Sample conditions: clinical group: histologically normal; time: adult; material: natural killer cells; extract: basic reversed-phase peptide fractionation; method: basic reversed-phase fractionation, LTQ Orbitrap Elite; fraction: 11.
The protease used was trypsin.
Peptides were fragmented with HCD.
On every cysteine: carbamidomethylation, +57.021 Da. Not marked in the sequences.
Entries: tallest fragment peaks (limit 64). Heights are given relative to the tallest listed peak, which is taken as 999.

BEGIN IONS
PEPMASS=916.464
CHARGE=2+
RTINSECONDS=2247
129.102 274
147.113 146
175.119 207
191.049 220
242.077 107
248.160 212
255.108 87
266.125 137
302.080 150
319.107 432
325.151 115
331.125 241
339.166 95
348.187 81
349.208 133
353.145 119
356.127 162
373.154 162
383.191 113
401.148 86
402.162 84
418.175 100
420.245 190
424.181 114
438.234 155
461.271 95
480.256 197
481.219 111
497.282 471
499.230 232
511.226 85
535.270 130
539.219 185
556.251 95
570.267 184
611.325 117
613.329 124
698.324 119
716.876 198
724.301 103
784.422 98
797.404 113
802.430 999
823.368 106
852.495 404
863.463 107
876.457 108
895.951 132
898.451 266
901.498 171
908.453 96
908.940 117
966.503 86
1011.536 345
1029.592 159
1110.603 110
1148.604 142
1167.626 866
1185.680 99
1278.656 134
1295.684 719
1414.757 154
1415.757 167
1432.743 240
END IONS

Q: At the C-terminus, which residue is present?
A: Lysine (K)

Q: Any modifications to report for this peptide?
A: Yes, modified as follows: carbamylation on the N-terminus and oxidation on M1.

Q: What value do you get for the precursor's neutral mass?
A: Neutral mass: 1830.913 Da; formula: (m/z − 1.00728) × 2.

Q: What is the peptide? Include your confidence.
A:
- [Carbamyl]-M[Oxidation]QVGGDGVKVPGIDATTK | 0.99

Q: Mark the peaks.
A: 147.113 y1, 248.160 y2, 349.208 y3, 420.245 y4, 535.270 y5, 802.430 y8, 901.498 y9, 1029.592 y10, 1185.680 y12, 1414.757 y15, 191.049 b1, 319.107 b2, 418.175 b3, 129.102 y1-H2O, 784.422 y8-H2O, 255.108 b2-CH4SO, 302.080 b2-NH3, 401.148 b3-NH3, 966.503 b10-CH4SO, 383.191 int(PGID), 1415.757 y15 isotope